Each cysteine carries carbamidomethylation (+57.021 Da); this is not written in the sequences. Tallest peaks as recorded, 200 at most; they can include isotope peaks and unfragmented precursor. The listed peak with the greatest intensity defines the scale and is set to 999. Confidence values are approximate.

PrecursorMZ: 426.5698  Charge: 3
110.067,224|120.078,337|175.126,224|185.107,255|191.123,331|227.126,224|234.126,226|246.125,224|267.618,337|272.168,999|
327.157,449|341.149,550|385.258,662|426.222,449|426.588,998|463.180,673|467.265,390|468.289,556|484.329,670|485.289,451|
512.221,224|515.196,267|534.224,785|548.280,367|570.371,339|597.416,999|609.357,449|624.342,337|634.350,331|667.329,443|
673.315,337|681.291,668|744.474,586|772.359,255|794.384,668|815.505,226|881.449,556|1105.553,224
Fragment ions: 385.258 (y3 +PIR), 484.329 (y4 +V), 597.416 (y5 +I), 744.474 (y6 +F), 815.505 (y7 +A), 463.180 (b4), 534.224 (b5 +A), 267.618 (b5++), 681.291 (b6 +F), 341.149 (b6++), 794.384 (b7 +I), 120.078 (F immonium)
Top candidate: HGMHAFIVPIR
Conf.: 0.99
Precursor error: +1.0 ppm | Intensity explained: 41% | Bonds covered: 5 of 10 | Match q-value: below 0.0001 | Source protein: Peroxisomal acyl-coenzyme A oxidase 2 (Acox2, Q9QXD1) | Protein positions: 215-225 | Taxon: Mus musculus | Precursor neutral mass: 1276.688 Da | Residues whose order the peaks leave open: H1-H4, P9-R11

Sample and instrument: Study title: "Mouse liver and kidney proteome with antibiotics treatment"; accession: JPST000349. The specimen is from Mus musculus. The protease here was trypsin. Measurements were performed with TripleTOF 5600 as the instrument.